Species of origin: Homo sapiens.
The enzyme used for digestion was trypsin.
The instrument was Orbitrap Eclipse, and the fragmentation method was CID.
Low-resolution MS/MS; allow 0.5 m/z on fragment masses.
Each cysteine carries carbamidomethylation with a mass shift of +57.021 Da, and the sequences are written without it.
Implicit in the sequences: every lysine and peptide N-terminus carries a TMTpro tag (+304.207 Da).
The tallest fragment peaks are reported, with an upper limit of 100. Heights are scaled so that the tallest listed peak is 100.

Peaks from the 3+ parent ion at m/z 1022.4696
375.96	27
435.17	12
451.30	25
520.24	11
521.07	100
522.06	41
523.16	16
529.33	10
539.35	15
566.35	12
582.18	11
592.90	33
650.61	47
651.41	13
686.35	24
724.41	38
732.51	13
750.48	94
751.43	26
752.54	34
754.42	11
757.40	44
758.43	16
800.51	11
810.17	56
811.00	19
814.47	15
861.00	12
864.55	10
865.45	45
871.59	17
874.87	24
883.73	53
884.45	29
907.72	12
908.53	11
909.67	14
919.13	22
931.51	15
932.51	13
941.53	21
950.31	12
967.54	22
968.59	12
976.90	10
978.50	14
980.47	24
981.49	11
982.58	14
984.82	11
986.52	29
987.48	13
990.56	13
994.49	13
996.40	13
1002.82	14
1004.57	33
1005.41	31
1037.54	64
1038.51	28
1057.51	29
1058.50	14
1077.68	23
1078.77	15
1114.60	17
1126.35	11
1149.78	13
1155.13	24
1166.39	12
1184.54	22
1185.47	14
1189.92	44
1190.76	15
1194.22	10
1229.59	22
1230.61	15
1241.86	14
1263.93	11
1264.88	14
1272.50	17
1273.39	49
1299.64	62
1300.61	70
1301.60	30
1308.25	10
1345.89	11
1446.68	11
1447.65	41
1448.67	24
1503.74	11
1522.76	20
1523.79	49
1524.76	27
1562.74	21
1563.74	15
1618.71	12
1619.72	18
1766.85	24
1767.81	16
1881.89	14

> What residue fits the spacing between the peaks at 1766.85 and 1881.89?
The step is 115.04; aspartate (D) has residue mass 115.03 and matches it.

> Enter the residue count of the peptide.
Residues: 24.

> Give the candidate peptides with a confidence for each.
AYFAGGDAGDAFDGFDFGDDPSDK (confidence 99%)

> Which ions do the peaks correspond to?
750.48: y4
1300.61: b11
1037.54: y7
1299.64: y9
810.17: y12^2 or b14^2
883.73: y13^2 or b15^2
865.45: y5
757.40: b4
1447.65: b12
724.41: b12^2
752.54: y11^2
592.90: y8^2
1301.60: b11+i
986.52: b7
1057.51: b8
1038.51: y7+i
375.96: y4^2
751.43: y4+i
451.30: y1
1155.13: y20^2
1448.67: b12+i
980.47: y6
686.35: b3
1766.85: b15
1184.54: y8
1229.59: b10
967.54: y15-H2O^2
919.13: y14^2
1562.74: b13
941.53: b16^2
1619.72: b14
871.59: b6
1114.60: b9
1767.81: b15+i
758.43: b4+i
1563.74: b13+i
814.47: b5
539.35: b2
1230.61: b10+i
1058.50: b8+i
1185.47: y8+i
1881.89: b16
987.48: b7+i
566.35: y2
1618.71: y12
1345.89: y23^2
981.49: y6+i
1263.93: y22^2
1503.74: y11
1126.35: y19^2
1446.68: y10
976.90: y15^2
1308.25: b23^2

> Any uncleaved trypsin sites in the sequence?
None present.